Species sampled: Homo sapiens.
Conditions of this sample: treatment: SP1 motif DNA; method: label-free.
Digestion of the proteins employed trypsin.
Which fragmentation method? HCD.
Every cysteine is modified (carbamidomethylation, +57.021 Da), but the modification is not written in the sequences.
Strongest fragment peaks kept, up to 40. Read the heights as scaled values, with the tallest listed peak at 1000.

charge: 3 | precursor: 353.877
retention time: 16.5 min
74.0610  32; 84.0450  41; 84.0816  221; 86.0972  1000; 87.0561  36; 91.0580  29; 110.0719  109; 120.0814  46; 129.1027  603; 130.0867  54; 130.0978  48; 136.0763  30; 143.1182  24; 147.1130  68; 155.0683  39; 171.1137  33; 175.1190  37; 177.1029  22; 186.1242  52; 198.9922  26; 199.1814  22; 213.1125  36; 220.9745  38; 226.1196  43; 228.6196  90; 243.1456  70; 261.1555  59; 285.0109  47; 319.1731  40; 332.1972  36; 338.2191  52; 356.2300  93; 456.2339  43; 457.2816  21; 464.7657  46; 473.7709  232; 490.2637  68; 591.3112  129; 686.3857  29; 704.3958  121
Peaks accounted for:
- y1, 147.1130
- y1^2+, 74.0610
- y2, 261.1555
- y3, 332.1972
- y5, 490.2637
- y6, 591.3112
- y7, 704.3958
- y10^2+, 473.7709
- b2, 171.1137
- b4, 356.2300
- y1-18, 129.1027
- y1-17, 130.0867
- y2-18, 243.1456
- y7-18, 686.3857
- y10-18^2+, 464.7657
- b4-18, 338.2191
- a2, 143.1182
- int GK, 186.1242
- K-17 immonium, 84.0816
- L/I immonium, 86.0972
- N immonium, 87.0561
Ranking:
  LGGKLTGTANK	99%
Elemental formula: C45H82N14O15 | Calculated mass: 1058.6084 Da | Explained intensity: 79% | Bonds covered: 8 of 10 | Protein: Poly [ADP-ribose] polymerase 1 (PARP1, P09874) | Species: Homo sapiens | Neutral mass: 1058.609 Da